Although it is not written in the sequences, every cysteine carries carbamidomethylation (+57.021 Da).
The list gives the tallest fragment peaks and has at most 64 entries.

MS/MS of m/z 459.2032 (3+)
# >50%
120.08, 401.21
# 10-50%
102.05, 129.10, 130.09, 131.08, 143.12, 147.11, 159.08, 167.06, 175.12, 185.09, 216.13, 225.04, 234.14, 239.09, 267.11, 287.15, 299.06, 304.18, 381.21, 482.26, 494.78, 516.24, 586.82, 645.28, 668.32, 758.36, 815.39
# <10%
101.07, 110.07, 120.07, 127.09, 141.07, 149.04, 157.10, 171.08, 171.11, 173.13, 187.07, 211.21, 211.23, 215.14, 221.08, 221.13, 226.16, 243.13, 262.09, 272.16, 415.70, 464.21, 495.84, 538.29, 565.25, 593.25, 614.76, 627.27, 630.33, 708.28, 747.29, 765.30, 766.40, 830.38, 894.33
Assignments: 147.11 is y1 +K | 234.14 is y2 +S | 381.21 is y3 +F | 482.26 is y4 +T | 668.32 is y6 +GE | 614.76 is y10^2 | 304.18 is b2 +FR | 464.21 is b3 +C | 593.25 is b4 +E | 708.28 is b5 +D | 765.30 is b6 +G | 894.33 is b7 +E | 129.10 is y1-H2O | 130.09 is y1-NH3 | 216.13 is y2-H2O | 287.15 is b2-NH3 | 747.29 is b6-H2O | 565.25 is a4 | 102.05 is E immonium | 120.08 is F immonium
First choice: FRCEDGETFSK
P(correct): 99%
Chemical formula: C58H86N16O21S; Protein match: CCN family member 1 (CCN1, O00622); Taxon: Homo sapiens; Precursor neutral mass: 1374.588 Da; Residues the ladder does not order: none
Likely interfering peptide: TGLEDPER (2+), giving 159.08 is b2 | 175.12 is y1 | 272.16 is b3 | 401.21 is y3 | 516.24 is y4 | 645.28 is y5 | 758.36 is y6 | 815.39 is y7

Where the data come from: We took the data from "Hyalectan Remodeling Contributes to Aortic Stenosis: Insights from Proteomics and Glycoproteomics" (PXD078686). Sample: Homo sapiens. Experimental condition: material: aortic valve leaflet; extract: 4 M guanidine hydrochloride extract (core matrisome), deglycosylated. Digestion enzyme: trypsin. Spectra were recorded on Q Exactive HF using HCD fragmentation.